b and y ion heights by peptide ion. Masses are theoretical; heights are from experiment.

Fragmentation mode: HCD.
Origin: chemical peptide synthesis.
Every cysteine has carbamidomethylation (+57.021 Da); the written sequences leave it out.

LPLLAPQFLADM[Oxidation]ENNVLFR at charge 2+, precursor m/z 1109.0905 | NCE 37
175.1190|9.0 <y1+>
211.1441|95.0 <b2+>
322.1874|6.0 <y2+>
324.2282|100.0 <b3+>
435.2714|8.0 <y3+>
437.3122|18.0 <b4+>
508.3493|8.0 <b5+>
534.3398|4.0 <y4+>
648.3828|3.0 <y5+>
762.4257|9.0 <y6+>
891.4683|4.0 <y7+>
1038.5037|4.0 <y8+>
1153.5306|2.0 <y9+>
1224.5677|4.0 <y10+>
1337.6519|2.0 <y11+>
1484.7202|2.0 <y12+>
1709.8315|3.0 <y14+>

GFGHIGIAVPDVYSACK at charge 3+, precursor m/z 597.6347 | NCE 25
147.1128|2.0 <y1+>
307.1435|2.0 <y2+>
377.2057|4.0 <b8++>
378.1806|1.0 <y3+>
426.7400|4.0 <b9++>
465.2126|6.0 <y4+>
470.2157|100.0 <y8++>
512.2616|2.0 <b5+>
519.7499|3.0 <y9++>
532.7798|3.0 <b11++>
569.2831|5.0 <b6+>
628.2759|12.0 <y5+>
640.3212|1.0 <y12++>
682.3671|5.0 <b7+>
707.3617|1.0 <b14++>
727.3444|7.0 <y6+>
753.4042|33.0 <b8+>
842.3713|8.0 <y7+>
852.4727|35.0 <b9+>
939.4241|38.0 <y8+>
1064.5524|2.0 <b11+>

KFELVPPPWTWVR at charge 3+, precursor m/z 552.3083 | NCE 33
175.1190|6.0 <y1+>
274.1874|3.0 <y2+>
276.1707|3.0 <b2+>
309.1865|2.0 <b5++>
357.7129|14.0 <b6++>
405.2133|4.0 <b3+>
406.2393|2.0 <b7++>
422.7269|13.0 <y6++>
460.2667|8.0 <y3+>
471.2532|44.0 <y7++>
518.2973|14.0 <b4+>
519.7796|28.0 <y8++>
561.3143|25.0 <y4+>
617.3657|100.0 <b5+>
714.4185|17.0 <b6+>
747.3937|23.0 <y5+>
844.4464|74.0 <y6+>
941.4992|25.0 <y7+>
1038.5520|5.0 <y8+>

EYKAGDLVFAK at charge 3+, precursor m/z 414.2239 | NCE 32
147.1128|66.0 <y1+>
183.1128|9.0 <y3++>
218.1499|73.0 <y2+>
232.6470|4.0 <y4++>
365.2183|100.0 <y3+>
464.2867|41.0 <y4+>
474.7793|3.0 <y9++>
492.2453|1.0 <b4+>
549.2667|1.0 <b5+>
577.3708|5.0 <y5+>
664.2937|3.0 <b6+>
749.4192|2.0 <y7+>
777.3777|2.0 <b7+>
820.4564|3.0 <y8+>

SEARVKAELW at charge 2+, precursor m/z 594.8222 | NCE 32
205.0972|60.0 <y1+>
217.0819|23.8 <b2+>
318.1812|42.5 <y2+>
336.1954|2.5 <b6++>
371.7140|12.5 <b7++>
436.2352|40.0 <b8++>
444.2201|15.0 <b4+>
486.7849|30.0 <y8++>
492.7773|82.5 <b9++>
518.2609|2.5 <y4+>
543.2885|15.0 <b5+>
646.3559|2.5 <y5+>
671.3835|38.7 <b6+>
742.4206|21.3 <b7+>
871.4632|100.0 <b8+>
972.5625|7.5 <y8+>
984.5472|45.0 <b9+>

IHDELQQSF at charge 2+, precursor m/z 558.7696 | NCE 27
166.0863|100.0 <y1+>
251.1503|16.1 <b2+>
253.1183|91.1 <y2+>
368.6848|28.6 <b6++>
381.1768|10.7 <y3+>
432.7141|26.8 <b7++>
476.2302|50.0 <b8++>
495.2198|30.3 <b4+>
608.3038|55.4 <b5+>
736.3624|83.9 <b6+>
864.4210|87.5 <b7+>
951.4531|32.2 <b8+>

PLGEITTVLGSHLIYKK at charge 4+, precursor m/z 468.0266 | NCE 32
147.1128|26.0 <y1+>
211.1441|16.0 <b2+>
268.1656|10.0 <b3+>
275.2078|11.0 <y2+>
332.7232|2.0 <y5++>
353.5501|2.0 <y9+++>
397.2082|70.0 <b4+>
401.2527|12.0 <y6++>
438.2711|16.0 <y3+>
444.7687|11.0 <y7++>
473.2794|62.0 <y8++>
510.2922|32.0 <b5+>
529.8215|100.0 <y9++>
551.3552|16.0 <y4+>
579.3557|28.0 <y10++>
611.3399|7.0 <b6+>
629.8795|16.0 <y11++>
664.4392|14.0 <y5+>
680.4034|3.0 <y12++>
712.3876|8.0 <b7+>
801.4981|5.0 <y6+>
811.4560|2.0 <b8+>
886.5195|1.0 <y16++>
888.5302|3.0 <y7+>
945.5516|18.0 <y8+>
1058.6357|10.0 <y9+>

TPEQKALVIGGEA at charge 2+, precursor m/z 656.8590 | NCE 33
199.1077|50.9 <b2+>
219.0975|33.3 <y2+>
276.1190|29.8 <y3+>
328.1503|22.8 <b3+>
333.1405|59.7 <y4+>
384.7162|12.3 <b7++>
434.2504|22.8 <b8++>
446.2245|64.9 <y5+>
456.2089|38.6 <b4+>
490.7924|7.0 <b9++>
519.3031|5.3 <b10++>
545.2930|12.3 <y6+>
547.8138|14.0 <b11++>
584.3038|29.8 <b5+>
606.3351|24.6 <y12++>
612.3351|21.1 <b12++>
655.3409|42.1 <b6+>
658.3770|3.5 <y7+>
768.4250|68.4 <b7+>
857.5091|10.5 <y9+>
867.4935|100.0 <b8+>
980.5775|43.8 <b9+>
985.5677|7.0 <y10+>
1037.5990|8.8 <b10+>
1094.6205|15.8 <b11+>
1114.6102|10.5 <y11+>